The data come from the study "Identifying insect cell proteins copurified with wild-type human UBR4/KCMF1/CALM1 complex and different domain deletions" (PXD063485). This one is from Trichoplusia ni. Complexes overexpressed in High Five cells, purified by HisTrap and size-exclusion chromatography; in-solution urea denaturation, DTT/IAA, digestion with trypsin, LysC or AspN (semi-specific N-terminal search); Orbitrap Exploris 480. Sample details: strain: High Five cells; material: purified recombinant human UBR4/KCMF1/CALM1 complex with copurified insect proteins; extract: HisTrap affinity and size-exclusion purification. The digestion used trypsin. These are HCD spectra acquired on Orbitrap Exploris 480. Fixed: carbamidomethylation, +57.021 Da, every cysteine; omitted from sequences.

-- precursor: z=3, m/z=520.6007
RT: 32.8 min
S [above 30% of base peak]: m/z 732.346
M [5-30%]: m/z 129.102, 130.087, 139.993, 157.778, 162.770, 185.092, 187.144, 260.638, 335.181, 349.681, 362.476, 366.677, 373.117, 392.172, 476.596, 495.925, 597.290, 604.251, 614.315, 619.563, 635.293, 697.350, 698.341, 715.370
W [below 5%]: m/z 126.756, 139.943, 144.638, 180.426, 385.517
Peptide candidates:
  KEELNTLPDCGRK [fairly high, 90%]
Monoisotopic mass: 1558.7773 Da
Error: +1.9 ppm
Bond coverage: 4 of 12
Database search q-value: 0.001
From protein: Mediator of RNA polymerase II transcription subunit 12-like isoform X1 (LOC113492783, A0A7E5VDB2)
Organism: Trichoplusia ni
Order not fixed by the main ion series: K1-N5, T6-L7, C10-K13
Peak annotations: y_1-H2O at 129.102; y_1-NH3 at 130.087; b_3-H2O++ at 185.092; y_4++ at 260.638; y_6++ at 366.677; PDC internal at 373.117; b_5-NH3 at 597.290; b_5 at 614.315; y_5 at 635.293; b_6-H2O at 697.350; b_6-NH3 at 698.341; y_6 at 732.346